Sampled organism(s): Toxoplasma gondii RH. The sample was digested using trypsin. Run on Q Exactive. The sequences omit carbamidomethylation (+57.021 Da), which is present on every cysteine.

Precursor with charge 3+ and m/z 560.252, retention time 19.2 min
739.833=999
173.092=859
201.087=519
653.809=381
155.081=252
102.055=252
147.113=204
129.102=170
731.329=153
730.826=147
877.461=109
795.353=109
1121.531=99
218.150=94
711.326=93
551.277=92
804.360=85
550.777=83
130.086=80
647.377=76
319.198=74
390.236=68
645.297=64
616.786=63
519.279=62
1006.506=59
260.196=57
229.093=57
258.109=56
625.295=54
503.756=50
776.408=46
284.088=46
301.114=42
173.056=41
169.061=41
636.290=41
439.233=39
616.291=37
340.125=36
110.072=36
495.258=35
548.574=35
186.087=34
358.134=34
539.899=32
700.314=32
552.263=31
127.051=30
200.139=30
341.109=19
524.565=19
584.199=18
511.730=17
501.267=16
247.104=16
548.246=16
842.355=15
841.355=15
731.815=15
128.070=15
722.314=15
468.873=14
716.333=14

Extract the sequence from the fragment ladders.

The neutral mass is 1677.734 Da for the 3+ precursor at m/z 560.252.

y ladder from the C-terminus, baseline water + proton = 19.018:
y1 147.113: +128.095 = K
y2 218.150: +71.037 = A
y3 319.198: +101.048 = T
y4 390.236: +71.038 = A
y5 519.279: +129.043 = E
y6 647.377: +128.098 = K
y7 776.408: +129.031 = E
y8 877.461: +101.053 = T
y9 1006.506: +129.045 = E
y10 1121.531: +115.025 = D
What remains between the final y ion and the whole peptide (MH+)? 557.21 = an open gap

With a proton (1.007) as the starting point, the b ladder from the N-terminus reads:
b2 201.087: +200.080 = a gap, perhaps A + E
b3 258.109: +57.022 = G

Between the cleavages of b 258.109 and y 1121.531, by the precursor mass: 300.11 = a gap, perhaps H + Y, or N + W

Partial sequence: [200.080]G[300.11]DETEKEATAK.

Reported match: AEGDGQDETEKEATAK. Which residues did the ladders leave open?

200.080: AE, 200.080 by calculation
300.11: DGQ, 300.107 by calculation
The peptide's calculated mass is 1677.733 Da.

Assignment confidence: very high
Ion assignments: y14^2 739.833, a2 173.092, b2 201.087, y12^2 653.809, Imm-E 102.055, y1 147.113, y1-H2O 129.102, y14-NH3^2 731.329, y14-H2O^2 730.826, y8 877.461, y15-H2O^2 795.353, y10 1121.531, y2 218.150, y13^2 711.326, y15^2 804.360, y1-NH3 130.086, y6 647.377, y3 319.198, y4 390.236, y12-NH3^2 645.297, y11-NH3^2 616.786, y5 519.279, y9 1006.506, b3 258.109, y11^2 625.295, y9^2 503.756, y7 776.408, int. DGQ 301.114, int. GD 173.056, y8^2 439.233, y11-H2O^2 616.291, int. GQ 186.087, int. GDGQ 358.134, y10-H2O^2 552.263, y2-H2O 200.139, y5-H2O 501.267